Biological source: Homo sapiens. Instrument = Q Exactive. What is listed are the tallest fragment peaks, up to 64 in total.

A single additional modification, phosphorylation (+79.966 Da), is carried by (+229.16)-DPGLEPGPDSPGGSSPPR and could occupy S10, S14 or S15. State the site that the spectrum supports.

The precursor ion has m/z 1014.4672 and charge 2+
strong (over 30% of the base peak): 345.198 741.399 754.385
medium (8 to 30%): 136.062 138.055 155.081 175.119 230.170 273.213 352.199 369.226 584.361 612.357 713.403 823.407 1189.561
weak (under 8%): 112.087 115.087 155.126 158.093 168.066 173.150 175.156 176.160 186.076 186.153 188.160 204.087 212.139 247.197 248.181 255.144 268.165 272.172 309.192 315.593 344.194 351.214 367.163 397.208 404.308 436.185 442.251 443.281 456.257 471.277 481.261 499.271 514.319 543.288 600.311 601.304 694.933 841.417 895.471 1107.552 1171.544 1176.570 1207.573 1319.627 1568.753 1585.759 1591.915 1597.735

The site is S10, and the peptide is written (+229.16)-DPGLEPGPDS(+79.97)PGGSSPPR. The assignment to S10 agrees with y5 at 543.288, y6 at 600.311 and y8 at 754.385, while the assignment to S14 does not. The site that agrees with y4 at 456.257, y6 at 600.311 and y8 at 754.385 is S10 and not S15.

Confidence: 99%
Explained peaks: {"imm R-17": 112.087, "int(PG)": 155.081, "y1-17": 158.093, "y1": 175.119, "whole tag": 230.170, "y2-17": 255.144, "int(PGL)": 268.165, "y2": 272.172, "b1": 345.198, "y3-18": 351.214, "y3-17": 352.199, "int(PGPD)": 367.163, "y3": 369.226, "int(PGLE)": 397.208, "b2": 442.251, "y4": 456.257, "a3": 471.277, "b3-18": 481.261, "b3": 499.271, "y5": 543.288, "a4": 584.361, "y6": 600.311, "y6 iso1": 601.304, "b4": 612.357, "a5": 713.403, "b5": 741.399, "y8": 754.385, "y9-98": 823.407, "b7": 895.471, "b9": 1107.552, "b10-98": 1176.570, "y13-98": 1189.561, "y17-98": 1585.759}